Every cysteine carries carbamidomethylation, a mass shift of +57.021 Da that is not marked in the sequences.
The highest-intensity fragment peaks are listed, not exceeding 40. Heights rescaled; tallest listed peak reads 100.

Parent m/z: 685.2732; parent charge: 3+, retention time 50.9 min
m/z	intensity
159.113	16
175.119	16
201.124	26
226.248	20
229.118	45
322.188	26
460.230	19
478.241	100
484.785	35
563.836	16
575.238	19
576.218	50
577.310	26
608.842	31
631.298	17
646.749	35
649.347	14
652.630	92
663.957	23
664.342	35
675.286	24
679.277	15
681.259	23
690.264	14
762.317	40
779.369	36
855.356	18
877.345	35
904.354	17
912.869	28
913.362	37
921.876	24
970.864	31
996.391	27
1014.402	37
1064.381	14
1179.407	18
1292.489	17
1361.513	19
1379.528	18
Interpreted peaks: 175.119 y1, 322.188 y2, 576.218 y4, 675.286 y5, 762.317 y6, 877.345 y7, 970.864 y16++, 229.118 b2, 1014.402 b9, 1292.489 b11, 646.749 b11++, 1379.528 b12, 690.264 b12++, 478.241 y4-H3PO4, 577.310 y5-H3PO4, 664.342 y6-H3PO4, 779.369 y7-H3PO4, 921.876 y16-H3PO4++, 996.391 b9-H2O, 1361.513 b12-H2O, 681.259 b12-H2O++, 201.124 a2
Top hit: IDETEHDSSYDSVSS[Phospho]FR [0.95]
PTMs: phosphorylation on S15
Molecular formula: C82H121N22O38P
Monoisotopic mass: 2052.7950 Da
Mass error: +1.4 ppm
Matched intensity: 61%
Observed mass: 2052.798 Da

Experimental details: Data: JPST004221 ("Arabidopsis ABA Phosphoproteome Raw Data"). Organism: Arabidopsis thaliana. Recorded for this sample: strain: Col-0; genotype: wild type; material: shoot; treatment: abscisic acid (ABA); dose: 50 µM; time: 90 min; extract: phosphopeptide enrichment (HAMMOC). Protease for the digest: trypsin. Acquired on Q Exactive with HCD.